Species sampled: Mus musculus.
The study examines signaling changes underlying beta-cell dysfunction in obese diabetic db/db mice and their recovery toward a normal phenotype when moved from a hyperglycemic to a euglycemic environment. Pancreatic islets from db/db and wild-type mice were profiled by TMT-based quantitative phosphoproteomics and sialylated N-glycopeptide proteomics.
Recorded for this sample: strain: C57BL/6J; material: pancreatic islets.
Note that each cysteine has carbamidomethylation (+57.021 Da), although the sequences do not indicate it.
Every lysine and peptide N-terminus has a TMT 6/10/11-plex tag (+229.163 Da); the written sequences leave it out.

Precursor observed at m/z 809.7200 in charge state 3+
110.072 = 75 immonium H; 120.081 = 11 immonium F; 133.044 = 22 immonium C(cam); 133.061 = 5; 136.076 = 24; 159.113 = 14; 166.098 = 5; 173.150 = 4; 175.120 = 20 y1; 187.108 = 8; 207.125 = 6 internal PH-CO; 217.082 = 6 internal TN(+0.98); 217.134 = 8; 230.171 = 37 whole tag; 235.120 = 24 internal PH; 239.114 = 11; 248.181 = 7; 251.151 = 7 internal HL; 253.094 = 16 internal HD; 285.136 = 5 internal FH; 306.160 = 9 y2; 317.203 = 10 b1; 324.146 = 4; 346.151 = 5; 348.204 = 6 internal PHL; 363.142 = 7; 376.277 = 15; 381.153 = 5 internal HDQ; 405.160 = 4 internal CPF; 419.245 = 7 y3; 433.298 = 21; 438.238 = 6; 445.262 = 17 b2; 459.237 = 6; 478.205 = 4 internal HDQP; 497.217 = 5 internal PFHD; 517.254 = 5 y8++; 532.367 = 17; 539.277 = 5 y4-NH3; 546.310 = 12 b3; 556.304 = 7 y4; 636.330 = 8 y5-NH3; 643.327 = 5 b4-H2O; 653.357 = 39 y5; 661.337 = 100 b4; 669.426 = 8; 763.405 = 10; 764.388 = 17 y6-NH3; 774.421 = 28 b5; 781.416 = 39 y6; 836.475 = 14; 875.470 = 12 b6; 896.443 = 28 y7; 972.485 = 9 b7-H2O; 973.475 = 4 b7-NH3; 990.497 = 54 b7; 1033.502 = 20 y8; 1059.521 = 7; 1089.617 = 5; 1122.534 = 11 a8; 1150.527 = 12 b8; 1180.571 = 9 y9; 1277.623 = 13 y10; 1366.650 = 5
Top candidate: SQTN(+0.98)LTDCPFHDQPHLMR
P(correct): 0.99
PTMs: deamidation on N4; Chemical formula: C100[13C]4H160N29[15N]O33S2; Calculated mass: 2426.1310 Da; Mass error: +3.0 ppm; Matched intensity: 77%; Bonds covered: 17 of 17; Source protein: Cystatin-C (Cst3, P21460); Residues: 96-113; Protein's organism: Mus musculus; Order not shown by the fragments: none